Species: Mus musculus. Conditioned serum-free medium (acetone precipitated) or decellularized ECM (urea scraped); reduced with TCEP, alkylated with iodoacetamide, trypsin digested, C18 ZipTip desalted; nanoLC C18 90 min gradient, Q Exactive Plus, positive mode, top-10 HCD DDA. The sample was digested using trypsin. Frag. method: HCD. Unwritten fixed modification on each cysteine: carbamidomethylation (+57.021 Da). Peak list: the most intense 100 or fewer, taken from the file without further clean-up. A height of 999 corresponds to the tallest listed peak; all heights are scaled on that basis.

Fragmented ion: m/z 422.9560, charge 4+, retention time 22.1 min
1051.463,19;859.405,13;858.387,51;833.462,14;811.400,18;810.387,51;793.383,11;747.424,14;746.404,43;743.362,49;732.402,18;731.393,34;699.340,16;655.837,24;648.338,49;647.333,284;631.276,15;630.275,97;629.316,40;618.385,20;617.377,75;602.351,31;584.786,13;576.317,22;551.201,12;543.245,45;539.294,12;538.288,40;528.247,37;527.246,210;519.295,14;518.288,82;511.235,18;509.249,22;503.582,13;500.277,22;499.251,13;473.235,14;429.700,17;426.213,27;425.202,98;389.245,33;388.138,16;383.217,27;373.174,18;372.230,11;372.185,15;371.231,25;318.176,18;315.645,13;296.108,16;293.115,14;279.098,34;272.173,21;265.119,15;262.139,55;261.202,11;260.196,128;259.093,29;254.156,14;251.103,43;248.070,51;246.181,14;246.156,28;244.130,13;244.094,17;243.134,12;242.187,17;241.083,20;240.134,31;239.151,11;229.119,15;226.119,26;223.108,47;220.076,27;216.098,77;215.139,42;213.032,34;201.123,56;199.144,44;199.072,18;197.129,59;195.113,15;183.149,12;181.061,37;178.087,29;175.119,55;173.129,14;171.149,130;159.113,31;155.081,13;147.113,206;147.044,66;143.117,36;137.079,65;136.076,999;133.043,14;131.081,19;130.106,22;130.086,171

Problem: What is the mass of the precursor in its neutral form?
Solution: That works out to 1687.795 Da: (m/z − 1.00728) × 4.

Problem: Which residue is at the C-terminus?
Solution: Lysine (K).

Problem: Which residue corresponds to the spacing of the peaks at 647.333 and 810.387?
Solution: Gap: 163.054 | Match: tyrosine (Y) | Residue mass: 163.063

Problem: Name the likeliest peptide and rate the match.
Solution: YSQKEDKYEEEIK - near certain, 99%

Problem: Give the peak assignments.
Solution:
  147.113 y1
  260.196 y2
  389.245 y3
  518.288 y4
  647.333 y5
  810.387 y6
  655.837 y10++
  509.249 y12+++
  251.103 b2
  130.086 y1-NH3
  242.187 y2-H2O
  371.231 y3-H2O
  500.277 y4-H2O
  629.316 y5-H2O
  223.108 a2
  215.139 int EI-CO
  216.098 int SQ
  241.083 int EE-H2O
  243.134 int EI
  244.130 int DK
  259.093 int EE
  265.119 int YE-CO
  293.115 int YE
  373.174 int KED
  388.138 int EEE
  473.235 int SQKE
  551.201 int YEEE
  136.076 imm. Y
  137.079 imm. Y 13C
  261.202 y2 13C
  519.295 y4 13C
  648.338 y5 13C